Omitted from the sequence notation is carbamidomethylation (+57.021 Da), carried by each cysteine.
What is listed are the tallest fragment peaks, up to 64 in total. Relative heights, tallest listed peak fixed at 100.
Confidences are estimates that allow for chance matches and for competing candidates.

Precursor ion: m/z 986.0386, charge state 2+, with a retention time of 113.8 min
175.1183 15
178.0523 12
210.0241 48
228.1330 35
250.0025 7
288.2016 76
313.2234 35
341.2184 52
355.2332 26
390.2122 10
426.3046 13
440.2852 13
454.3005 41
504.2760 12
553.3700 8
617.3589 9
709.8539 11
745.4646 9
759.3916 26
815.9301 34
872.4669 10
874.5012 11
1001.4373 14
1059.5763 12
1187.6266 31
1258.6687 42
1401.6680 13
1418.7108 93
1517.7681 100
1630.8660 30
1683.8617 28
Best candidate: VGALIVCAQNAEKLTDLR
ID confidence: 0.99
PTMs: only the fixed ones
Formula: C84H147N25O27S
Theoretical neutral mass: 1970.0619 Da
Precursor error: +0.4 ppm
Matched intensity: 88%
Bond coverage: 13 of 17
Taxon: Pseudomonas aeruginosa
Precursor neutral mass: 1970.063 Da
Stretches of unproven order: V1-A3, N10-A11, T15-D16
Assignments:
mz,ion
175.1183,y_1
228.1330,b_3
288.2016,y_2
313.2234,a_4
341.2184,b_4
355.2332,internal GALI
426.3046,a_5
454.3005,b_5
504.2760,y_4
553.3700,b_6
617.3589,y_5
709.8539,y_12++
745.4646,y_6
759.3916,y_13++
815.9301,y_14++
872.4669,y_15++
874.5012,y_7
1059.5763,y_9
1187.6266,y_10
1258.6687,y_11
1401.6680,y_12-NH3
1418.7108,y_12
1517.7681,y_13
1630.8660,y_14
1683.8617,b_16

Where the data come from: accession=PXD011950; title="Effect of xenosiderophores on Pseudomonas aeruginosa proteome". Sampled organism(s): Pseudomonas aeruginosa PAO1. The proteins had been digested by trypsin. Acquisition was done on Q Exactive.